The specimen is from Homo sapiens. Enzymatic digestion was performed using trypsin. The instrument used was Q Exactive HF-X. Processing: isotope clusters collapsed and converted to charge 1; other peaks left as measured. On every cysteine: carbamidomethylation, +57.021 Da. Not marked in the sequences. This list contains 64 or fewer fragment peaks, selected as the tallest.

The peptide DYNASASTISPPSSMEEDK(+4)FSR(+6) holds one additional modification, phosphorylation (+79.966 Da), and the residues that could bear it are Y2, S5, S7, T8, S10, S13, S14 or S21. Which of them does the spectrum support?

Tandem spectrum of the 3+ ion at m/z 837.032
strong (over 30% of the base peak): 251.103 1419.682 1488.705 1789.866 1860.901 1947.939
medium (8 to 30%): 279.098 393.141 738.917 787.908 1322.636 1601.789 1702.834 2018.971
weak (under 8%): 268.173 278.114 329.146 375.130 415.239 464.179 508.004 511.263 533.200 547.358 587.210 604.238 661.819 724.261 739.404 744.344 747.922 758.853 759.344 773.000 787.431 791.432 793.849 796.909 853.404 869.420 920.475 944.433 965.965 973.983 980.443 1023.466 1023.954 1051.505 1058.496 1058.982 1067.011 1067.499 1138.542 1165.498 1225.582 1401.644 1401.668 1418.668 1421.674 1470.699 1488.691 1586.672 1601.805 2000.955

Site: S10. Peptide: DYNASASTIS(ph)PPSSMEEDK(+4)FSR(+6). Fits S10, not T8: y13++ at 793.849 and y13+ at 1586.672. Compatible with y13++ at 793.849 and y13+ at 1586.672: S10. Not compatible: S7. Ion evidence (y10+ at 1225.582, y11+ at 1322.636 and y12+ at 1419.682) fits S10, not S13.

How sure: 99%
Annotated peaks: {"a2+": 251.103, "y2+": 268.173, "internal YN": 278.114, "b2+": 279.098, "b3-H2O+": 375.130, "b3+": 393.141, "y3+": 415.239, "b4+": 464.179, "b5-H2O+": 533.200, "y4+": 547.358, "b6-H2O+": 604.238, "y11++": 661.819, "y6+": 791.432, "y13++": 793.849, "y7+": 920.475, "y16++": 944.433, "y18++": 1023.466, "y8+": 1051.505, "y19++": 1058.982, "y20-H3PO4++": 1067.011, "y9+": 1138.542, "y10+": 1225.582, "y11+": 1322.636, "y12-H2O+": 1401.668, "y12+": 1419.682, "y13-H3PO4+": 1488.705, "y13+": 1586.672, "y14-H3PO4+": 1601.789, "y15-H3PO4+": 1702.834, "y16-H3PO4+": 1789.866, "y17-H3PO4+": 1860.901, "y18-H3PO4+": 1947.939, "y19-H3PO4+": 2018.971}